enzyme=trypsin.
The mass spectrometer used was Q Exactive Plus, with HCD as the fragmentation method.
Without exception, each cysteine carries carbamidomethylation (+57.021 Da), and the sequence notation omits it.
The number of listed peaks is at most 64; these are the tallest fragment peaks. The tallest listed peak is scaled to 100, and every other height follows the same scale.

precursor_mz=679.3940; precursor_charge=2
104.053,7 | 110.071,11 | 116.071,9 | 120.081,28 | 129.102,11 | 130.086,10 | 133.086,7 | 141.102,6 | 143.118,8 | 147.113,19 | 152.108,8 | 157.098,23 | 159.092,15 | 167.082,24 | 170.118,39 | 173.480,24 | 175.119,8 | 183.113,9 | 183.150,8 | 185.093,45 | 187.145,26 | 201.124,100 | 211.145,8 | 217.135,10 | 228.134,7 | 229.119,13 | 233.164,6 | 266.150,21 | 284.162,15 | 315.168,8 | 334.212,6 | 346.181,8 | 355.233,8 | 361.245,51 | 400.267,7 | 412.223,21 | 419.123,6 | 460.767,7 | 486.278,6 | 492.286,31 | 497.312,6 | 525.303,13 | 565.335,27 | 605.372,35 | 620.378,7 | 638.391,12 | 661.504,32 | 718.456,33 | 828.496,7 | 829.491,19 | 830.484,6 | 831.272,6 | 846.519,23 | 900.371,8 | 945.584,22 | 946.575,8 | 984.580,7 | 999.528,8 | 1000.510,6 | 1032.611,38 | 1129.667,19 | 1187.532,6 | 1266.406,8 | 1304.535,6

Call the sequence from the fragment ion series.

Precursor m/z 679.3940, charge 2+, neutral mass 1356.773 Da.

y series, reading in from the C-terminus, initial value water plus a proton (19.018):
y1 147.113: +128.095 = K
y? 361.245: +214.132 = possibly L/I + T (order not shown)
y? 492.286: +131.041 = M
y? 605.372: +113.086 = L/I
y? 718.456: +113.084 = L/I
y? 846.519: +128.063 = Q
y? 945.584: +99.065 = V
y? 1032.611: +87.027 = S
y? 1129.667: +97.056 = P
MH+ minus the last y ion: 228.11 = possibly D + L/I, or E + V (order not shown)

So far the sequence reads {228.11}PSVQLLM{214.132}K, with masses in place of the unread parts. Leu and Ile weigh the same, so both are written L.

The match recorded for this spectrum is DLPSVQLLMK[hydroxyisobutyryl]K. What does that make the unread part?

228.11 = DL (calculated 228.111)
214.132 = K[hydroxyisobutyryl] (calculated 214.132)
Total: 1356.769 Da calculated, 1356.773 Da from the precursor.

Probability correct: 0.90
Matched peaks:
147.113 → y1
361.245 → y2
492.286 → y3
605.372 → y4
718.456 → y5
846.519 → y6
945.584 → y7
1032.611 → y8
1129.667 → y9
565.335 → y9(2+)
229.119 → b2
129.102 → y1-H2O
130.086 → y1-NH3
829.491 → y6-NH3
201.124 → a2
157.098 → int. PS-CO
167.082 → int. PS-H2O
183.150 → int. LP-CO
185.093 → int. PS
211.145 → int. LP
228.134 → int. VQ
266.150 → int. PSV-H2O
284.162 → int. PSV
315.168 → int. SVQ
346.181 → int. MK[hydroxyisobutyryl]
355.233 → int. QLL
412.223 → int. PSVQ
486.278 → int. QLLM
525.303 → int. PSVQL
638.391 → int. PSVQLL
104.053 → immonium M